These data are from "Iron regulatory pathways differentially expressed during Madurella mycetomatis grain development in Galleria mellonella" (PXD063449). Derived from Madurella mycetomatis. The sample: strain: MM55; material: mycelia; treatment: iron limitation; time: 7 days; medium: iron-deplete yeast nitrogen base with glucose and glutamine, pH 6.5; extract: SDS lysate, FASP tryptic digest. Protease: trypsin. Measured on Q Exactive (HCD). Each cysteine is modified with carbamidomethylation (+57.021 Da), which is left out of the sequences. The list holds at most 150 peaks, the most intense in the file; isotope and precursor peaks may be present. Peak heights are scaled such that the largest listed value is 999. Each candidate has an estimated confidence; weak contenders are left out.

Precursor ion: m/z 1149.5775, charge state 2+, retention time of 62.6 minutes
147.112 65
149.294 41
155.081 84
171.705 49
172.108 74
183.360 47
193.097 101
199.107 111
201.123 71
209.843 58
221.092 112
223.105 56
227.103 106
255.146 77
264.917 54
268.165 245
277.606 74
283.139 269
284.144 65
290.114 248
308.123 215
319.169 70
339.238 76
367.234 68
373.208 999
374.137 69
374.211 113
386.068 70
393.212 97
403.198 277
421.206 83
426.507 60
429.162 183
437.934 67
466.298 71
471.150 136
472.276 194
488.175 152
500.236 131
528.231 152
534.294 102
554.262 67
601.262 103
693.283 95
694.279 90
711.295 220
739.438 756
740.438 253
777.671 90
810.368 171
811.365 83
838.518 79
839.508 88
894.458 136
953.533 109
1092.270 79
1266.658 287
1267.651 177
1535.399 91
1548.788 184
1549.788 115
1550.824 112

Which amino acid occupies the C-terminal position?
Lysine [K].

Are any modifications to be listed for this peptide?
No.

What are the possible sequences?
* GYSLISEPGQPTDDVPGIVPEK | 99%

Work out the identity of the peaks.
ion	m/z
y3	373.208
y7	739.438
y12	1266.658
b4-H2O	403.198
int. PGQ	283.139
y7 M+1	740.438
b3-H2O	290.114
int. PGI	268.165
b3	308.123
y4	472.276
y15	1548.788
int. PTDD	429.162
y12 M+1	1267.651
int. PTDDV	528.231
y15 M+1	1549.788
y3 M+1	374.211
b2	221.092
int. PT	199.107
y9	953.533
int. EP	227.103
b5	534.294
a2	193.097
a4	393.212
int. PG	155.081
b4	421.206
int. SL	201.123
int. VPGI	367.234
int. PGQ M+1	284.144
y1	147.112

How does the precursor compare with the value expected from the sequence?
m/z calculated: 1149.5786. Resulting error: -1.0 ppm.

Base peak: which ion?
m/z 373.208 is labelled y3, which refers to the last 3 residues (PEK), charge 1+.

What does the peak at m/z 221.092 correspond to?
m/z 221.092 is due to b2, that is, the first 2 residues (GY), charge 1+.